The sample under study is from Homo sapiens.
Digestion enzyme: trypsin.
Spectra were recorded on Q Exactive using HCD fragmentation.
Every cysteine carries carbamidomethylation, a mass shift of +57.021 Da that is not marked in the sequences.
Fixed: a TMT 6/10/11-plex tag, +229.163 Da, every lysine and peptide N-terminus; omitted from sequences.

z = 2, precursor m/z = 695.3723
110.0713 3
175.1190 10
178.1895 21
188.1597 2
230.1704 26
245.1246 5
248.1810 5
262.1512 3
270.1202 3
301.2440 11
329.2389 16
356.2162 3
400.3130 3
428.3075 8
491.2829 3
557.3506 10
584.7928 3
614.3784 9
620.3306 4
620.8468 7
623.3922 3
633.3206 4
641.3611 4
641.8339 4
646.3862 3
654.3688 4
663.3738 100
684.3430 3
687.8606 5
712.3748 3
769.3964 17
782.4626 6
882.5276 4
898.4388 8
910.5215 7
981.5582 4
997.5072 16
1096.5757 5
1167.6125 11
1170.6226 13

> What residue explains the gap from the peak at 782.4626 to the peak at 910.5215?
Measured gap 128.0589 versus residue mass 128.0586: a match to glutamine (Q).

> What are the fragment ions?
y1 at 175.1190, y2 at 262.1512, b1 at 329.2389, b2 at 428.3075, b3 at 557.3506, b4 at 614.3784, b6 at 782.4626, b7 at 910.5215, b8 at 981.5582, y2-17 at 245.1246, y7-64 at 712.3748, y8-64 at 769.3964, y9-64 at 898.4388, y10-64 at 997.5072, a1 at 301.2440, a2 at 400.3130, a7 at 882.5276, precursor-64^2+ at 663.3738, whole tag at 230.1704

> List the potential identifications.
- VVEGPAQAM(+15.99)SR (confidence 99%)

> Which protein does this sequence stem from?
Apolipoprotein L2 (APOL2, Q9BQE5), residues 260 to 270.